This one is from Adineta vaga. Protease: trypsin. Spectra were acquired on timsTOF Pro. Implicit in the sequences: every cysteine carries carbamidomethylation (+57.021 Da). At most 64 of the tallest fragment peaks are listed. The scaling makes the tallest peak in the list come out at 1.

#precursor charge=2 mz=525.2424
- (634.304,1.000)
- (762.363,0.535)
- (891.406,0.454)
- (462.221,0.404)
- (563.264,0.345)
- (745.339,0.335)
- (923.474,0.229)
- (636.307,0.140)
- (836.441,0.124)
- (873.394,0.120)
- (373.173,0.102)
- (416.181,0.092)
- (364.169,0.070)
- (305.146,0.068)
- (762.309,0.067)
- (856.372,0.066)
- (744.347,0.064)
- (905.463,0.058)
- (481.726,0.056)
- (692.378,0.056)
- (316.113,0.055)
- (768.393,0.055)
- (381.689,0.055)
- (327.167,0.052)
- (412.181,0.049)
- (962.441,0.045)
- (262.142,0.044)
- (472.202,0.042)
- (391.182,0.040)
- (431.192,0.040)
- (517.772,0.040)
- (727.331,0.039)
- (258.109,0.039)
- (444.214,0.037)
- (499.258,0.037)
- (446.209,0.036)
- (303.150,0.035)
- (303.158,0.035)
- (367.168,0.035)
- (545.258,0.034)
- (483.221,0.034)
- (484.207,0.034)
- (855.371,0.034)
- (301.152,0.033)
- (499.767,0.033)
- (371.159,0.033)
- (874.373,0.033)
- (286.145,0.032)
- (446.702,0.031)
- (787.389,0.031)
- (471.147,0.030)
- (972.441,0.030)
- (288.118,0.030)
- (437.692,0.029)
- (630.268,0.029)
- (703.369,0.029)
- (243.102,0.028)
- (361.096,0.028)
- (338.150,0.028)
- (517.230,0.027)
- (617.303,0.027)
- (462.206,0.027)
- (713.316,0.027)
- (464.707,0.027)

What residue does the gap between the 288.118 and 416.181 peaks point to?
They sit 128.063 apart, and that matches glutamine (Q) (residue mass 128.059).

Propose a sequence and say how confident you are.
SAEQATAEDK
Chance of being right: 0.99

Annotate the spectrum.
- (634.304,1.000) y6
- (762.363,0.535) y7
- (891.406,0.454) y8
- (462.221,0.404) y4
- (563.264,0.345) y5
- (745.339,0.335) y7-NH3
- (923.474,0.229) n/a
- (636.307,0.140) n/a
- (836.441,0.124) n/a
- (873.394,0.120) y8-H2O
- (373.173,0.102) y3-H2O
- (416.181,0.092) b4
- (364.169,0.070) n/a
- (305.146,0.068) n/a
- (762.309,0.067) n/a
- (856.372,0.066) n/a
- (744.347,0.064) y7-H2O
- (905.463,0.058) n/a
- (481.726,0.056) y9++
- (692.378,0.056) n/a
- (316.113,0.055) internal AED
- (768.393,0.055) n/a
- (381.689,0.055) y7++
- (327.167,0.052) n/a
- (412.181,0.049) n/a
- (962.441,0.045) y9
- (262.142,0.044) y2
- (472.202,0.042) n/a
- (391.182,0.040) y3
- (431.192,0.040) n/a
- (517.772,0.040) n/a
- (727.331,0.039) n/a
- (258.109,0.039) internal EQ
- (444.214,0.037) y4-H2O
- (499.258,0.037) n/a
- (446.209,0.036) y8++
- (303.150,0.035) n/a
- (303.158,0.035) n/a
- (367.168,0.035) n/a
- (545.258,0.034) y5-H2O
- (483.221,0.034) n/a
- (484.207,0.034) n/a
- (855.371,0.034) n/a
- (301.152,0.033) internal QAT
- (499.767,0.033) n/a
- (371.159,0.033) n/a
- (874.373,0.033) y8-NH3
- (286.145,0.032) n/a
- (446.702,0.031) n/a
- (787.389,0.031) n/a
- (471.147,0.030) n/a
- (972.441,0.030) n/a
- (288.118,0.030) b3
- (437.692,0.029) y8-NH3++
- (630.268,0.029) n/a
- (703.369,0.029) n/a
- (243.102,0.028) n/a
- (361.096,0.028) n/a
- (338.150,0.028) n/a
- (517.230,0.027) n/a
- (617.303,0.027) n/a
- (462.206,0.027) n/a
- (713.316,0.027) n/a
- (464.707,0.027) n/a

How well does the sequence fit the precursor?
Against the calculated m/z of 525.2409, the error is +2.8 ppm.